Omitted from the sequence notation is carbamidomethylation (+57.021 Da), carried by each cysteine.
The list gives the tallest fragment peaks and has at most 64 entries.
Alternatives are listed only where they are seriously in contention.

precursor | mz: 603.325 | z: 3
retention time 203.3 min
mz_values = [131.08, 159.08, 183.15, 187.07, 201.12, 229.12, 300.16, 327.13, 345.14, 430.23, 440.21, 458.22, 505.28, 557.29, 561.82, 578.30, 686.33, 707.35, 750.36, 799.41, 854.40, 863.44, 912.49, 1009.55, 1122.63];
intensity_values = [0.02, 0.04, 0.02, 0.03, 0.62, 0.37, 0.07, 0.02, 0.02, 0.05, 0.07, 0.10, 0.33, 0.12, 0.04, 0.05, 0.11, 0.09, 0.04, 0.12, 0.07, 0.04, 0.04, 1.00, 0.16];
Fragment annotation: 131.08 (int. SA-CO), 159.08 (int. SA), 187.07 (int. EG), 201.12 (a2), 229.12 (b2), 300.16 (int. EGL), 345.14 (int. SAEG), 505.28 (y8++), 557.29 (y4), 561.82 (y9++), 686.33 (b7), 750.36 (int. PLLEHC), 799.41 (b8), 912.49 (y7), 1009.55 (b10), 1122.63 (b11)
Sequence: VESAEGLLPLLEHCIK
Confidence in the match: 90%
Molecular formula: C80H134N20O25S
Theoretical neutral mass: 1806.9550 Da
Bond coverage: 7 of 15
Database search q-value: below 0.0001
Protein match: Acetolactate synthase (PP_1157, Q877U6)
Position in protein: 501-516
Organism: Pseudomonas putida

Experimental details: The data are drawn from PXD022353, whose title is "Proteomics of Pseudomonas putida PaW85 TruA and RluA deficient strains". Sample organism: Pseudomonas putida KT2440. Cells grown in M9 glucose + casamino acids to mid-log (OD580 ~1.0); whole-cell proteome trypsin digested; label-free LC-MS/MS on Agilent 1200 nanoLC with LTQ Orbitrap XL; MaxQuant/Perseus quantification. Sample details: strain: PaW85 (KT2440 isogenic); material: whole cells; genotype: wild type; medium: M9 glucose + casamino acids; time: mid-log phase. Digestion enzyme: trypsin. Spectra from LTQ Orbitrap XL.